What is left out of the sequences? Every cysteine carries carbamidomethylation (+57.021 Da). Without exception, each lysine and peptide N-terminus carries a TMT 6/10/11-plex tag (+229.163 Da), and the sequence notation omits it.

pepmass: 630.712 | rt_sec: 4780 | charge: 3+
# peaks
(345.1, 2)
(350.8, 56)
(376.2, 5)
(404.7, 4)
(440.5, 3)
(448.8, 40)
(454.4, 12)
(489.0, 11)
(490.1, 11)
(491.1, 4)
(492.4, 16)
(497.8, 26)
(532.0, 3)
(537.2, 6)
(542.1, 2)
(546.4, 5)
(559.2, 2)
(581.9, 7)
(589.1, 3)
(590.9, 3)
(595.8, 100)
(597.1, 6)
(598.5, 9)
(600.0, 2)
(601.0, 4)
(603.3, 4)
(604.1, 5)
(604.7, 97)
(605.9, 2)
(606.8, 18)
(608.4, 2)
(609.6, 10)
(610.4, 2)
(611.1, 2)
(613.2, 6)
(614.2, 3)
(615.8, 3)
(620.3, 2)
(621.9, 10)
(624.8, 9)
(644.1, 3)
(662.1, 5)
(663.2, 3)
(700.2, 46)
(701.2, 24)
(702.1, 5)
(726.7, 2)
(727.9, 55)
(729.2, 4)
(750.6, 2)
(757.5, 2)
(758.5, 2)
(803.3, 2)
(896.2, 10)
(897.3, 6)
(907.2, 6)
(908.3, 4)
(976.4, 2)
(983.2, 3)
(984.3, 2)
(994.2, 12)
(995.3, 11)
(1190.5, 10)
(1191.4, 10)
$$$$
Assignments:
376.2 y1 +K
490.1 y2 +N
603.3 y3 +I
700.2 y4 +P
350.8 y4++
448.8 y6++ +PV
492.4 y7++ +S
907.2 b6
454.4 b6++
497.8 b7++ +S
1190.5 b9 +PV
595.8 b9++
624.8 precursor-H2O+++
491.1 y2 iso1
701.2 y4 iso1
908.3 b6 iso1
What it could be: {"HNLDVVSPVPINK": 0.99}
Modified residues: only the fixed ones | Molecular formula: C80[13C]8H146N20[15N]2O23 | Explained intensity: 50% | Cleavages seen: 6 of 12 | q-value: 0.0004 | Source protein: Rho GTPase-activating protein 5 (Arhgap5, P97393) | Residues: 759-771 | Species: Mus musculus | Observed mass: 1889.114 Da | Residues whose order the peaks leave open: H1-V6, P8-V9

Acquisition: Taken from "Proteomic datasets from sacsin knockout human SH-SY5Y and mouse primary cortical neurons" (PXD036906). Material from Mus musculus was analysed. Enzymatic digestion was performed using trypsin. MS/MS fragmentation: CID. The fragment scans are low resolution (about ±0.5 m/z).